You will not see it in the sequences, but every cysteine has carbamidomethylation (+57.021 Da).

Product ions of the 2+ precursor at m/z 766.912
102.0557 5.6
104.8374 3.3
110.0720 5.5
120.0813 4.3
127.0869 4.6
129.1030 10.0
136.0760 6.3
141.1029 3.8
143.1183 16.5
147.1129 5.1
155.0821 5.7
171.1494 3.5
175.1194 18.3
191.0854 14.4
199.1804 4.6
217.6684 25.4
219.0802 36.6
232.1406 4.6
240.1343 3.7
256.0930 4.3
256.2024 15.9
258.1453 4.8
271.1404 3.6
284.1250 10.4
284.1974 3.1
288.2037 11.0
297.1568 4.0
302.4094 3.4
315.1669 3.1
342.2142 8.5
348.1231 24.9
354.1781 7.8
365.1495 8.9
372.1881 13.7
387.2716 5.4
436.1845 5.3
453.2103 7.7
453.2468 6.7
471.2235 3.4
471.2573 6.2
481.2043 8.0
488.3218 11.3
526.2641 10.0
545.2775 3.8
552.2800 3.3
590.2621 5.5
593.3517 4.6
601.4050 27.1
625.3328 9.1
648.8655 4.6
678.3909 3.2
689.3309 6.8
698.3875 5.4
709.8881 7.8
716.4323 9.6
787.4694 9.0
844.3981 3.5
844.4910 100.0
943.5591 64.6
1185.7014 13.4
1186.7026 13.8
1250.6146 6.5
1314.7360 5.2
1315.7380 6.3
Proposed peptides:
- M(+15.99)AEK(+114.04)VGADITVLR	almost certain
Molecular formula: C64H113N19O22S
Calculated mass: 1531.8028 Da
From protein: GTP-binding protein 2 (GTPBP2, Q9BX10)
Protein positions: 130-142
Protein's organism: Homo sapiens
Measured neutral mass: 1531.809 Da
What each peak is:
  175.1194 y1 +R
  288.2037 y2 +L
  387.2716 y3 +V
  488.3218 y4 +T
  601.4050 y5 +I
  716.4323 y6 +D
  787.4694 y7 +A
  844.4910 y8 +G
  943.5591 y9 +V
  1185.7014 y10 +K(+114.04)
  593.3517 y10 2+
  1314.7360 y11 +E
  219.0802 b2 +M(+15.99)A
  348.1231 b3 +E
  590.2621 b4 +K(+114.04)
  689.3309 b5 +V
  648.8655 y11-H2O 2+
  155.0821 b2-CH4SO
  284.1250 b3-CH4SO
  526.2641 b4-CH4SO
  625.3328 b5-CH4SO
  191.0854 a2
  342.2142 int. K(+114.04)V
  354.1781 int. EK(+114.04)-H2O
  372.1881 int. EK(+114.04)
  453.2468 int. EK(+114.04)V-H2O
  471.2573 int. EK(+114.04)V
  102.0557 imm E
  1186.7026 y10 isotope
  1315.7380 y11 isotope

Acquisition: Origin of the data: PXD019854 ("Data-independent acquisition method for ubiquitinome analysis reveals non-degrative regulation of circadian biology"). The sample comes from Homo sapiens. Recorded for this sample: strain: U2OS; material: cells; treatment: MG132 (proteasome inhibitor); dose: 10 µM; time: 4 h; medium: DMEM with 10% fetal bovine serum; extract: diGly (K-ε-GG) antibody enrichment; fraction: pool P1. Cleaved with trypsin. Note that the data were acquired on Q Exactive with HCD fragmentation.